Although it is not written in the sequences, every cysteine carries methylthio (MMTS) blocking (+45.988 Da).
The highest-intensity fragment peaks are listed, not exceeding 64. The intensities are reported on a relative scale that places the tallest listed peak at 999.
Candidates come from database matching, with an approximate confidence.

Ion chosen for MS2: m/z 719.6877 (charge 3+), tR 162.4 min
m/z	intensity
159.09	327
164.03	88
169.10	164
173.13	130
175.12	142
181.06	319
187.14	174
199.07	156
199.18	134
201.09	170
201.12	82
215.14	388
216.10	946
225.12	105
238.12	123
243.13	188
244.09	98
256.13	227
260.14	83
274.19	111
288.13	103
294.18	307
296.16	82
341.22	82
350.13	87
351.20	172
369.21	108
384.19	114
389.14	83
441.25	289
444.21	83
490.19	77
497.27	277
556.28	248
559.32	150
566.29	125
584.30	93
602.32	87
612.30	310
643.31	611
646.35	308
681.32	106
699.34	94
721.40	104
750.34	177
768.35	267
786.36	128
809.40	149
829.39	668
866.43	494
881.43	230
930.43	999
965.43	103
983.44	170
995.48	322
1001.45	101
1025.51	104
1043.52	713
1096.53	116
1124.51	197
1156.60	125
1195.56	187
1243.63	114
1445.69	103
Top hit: SQPASLQDSSILTWSDFFK
Conf.: confident, 99%
Modified residues: none
Molecular formula: C98H145N23O32
Calculated mass: 2156.0426 Da
Error: -0.6 ppm
Matched intensity: 66%
Bond coverage: 13 of 18
Organism: Saccharomyces cerevisiae
Measured neutral mass: 2156.041 Da
Order not shown by the fragments: S1-Q2, P3-A4, S5-L6, D8-S9, F18-K19
Annotated peaks:
159.09	327	imm. W
164.03	88	?
169.10	164	internal-PA
173.13	130	internal-SL-CO
175.12	142	?
181.06	319	?
187.14	174	internal-LT-CO
199.07	156	b2-NH3+
199.18	134	?
201.09	170	?
201.12	82	internal-SL
215.14	388	internal-LT
216.10	946	b2+
225.12	105	?
238.12	123	internal-PAS-H2O
243.13	188	?
244.09	98	internal-QD
256.13	227	internal-PAS
260.14	83	internal-TW-CO
274.19	111	?
288.13	103	internal-TW
294.18	307	y2+
296.16	82	?
341.22	82	?
350.13	87	internal-SDF
351.20	172	?
369.21	108	internal-PASL
384.19	114	b4+
389.14	83	internal-WSD
441.25	289	y3+
444.21	83	internal-SLQD
490.19	77	internal-TWSD
497.27	277	internal-PASLQ
556.28	248	y4+
559.32	150	?
566.29	125	b6-H2O+
584.30	93	b6+
602.32	87	?
612.30	310	internal-PASLQD
643.31	611	y5+
646.35	308	?
681.32	106	?
699.34	94	?
721.40	104	?
750.34	177	?
768.35	267	?
786.36	128	?
809.40	149	?
829.39	668	y6+
866.43	494	?
881.43	230	?
930.43	999	y7+
965.43	103	?
983.44	170	b10-H2O+
995.48	322	?
1001.45	101	b10+
1025.51	104	y8-H2O+
1043.52	713	y8+
1096.53	116	b11-H2O+
1124.51	197	?
1156.60	125	y9+
1195.56	187	?
1243.63	114	y10+
1445.69	103	y12+

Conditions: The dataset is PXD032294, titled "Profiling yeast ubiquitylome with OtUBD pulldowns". The specimen is from Saccharomyces cerevisiae. Recorded for this sample: material: whole cell lysate, affinity pulldown eluate; medium: YPD; time: mid-exponential phase. The digesting enzyme was trypsin. What were the spectra measured on? Q Exactive.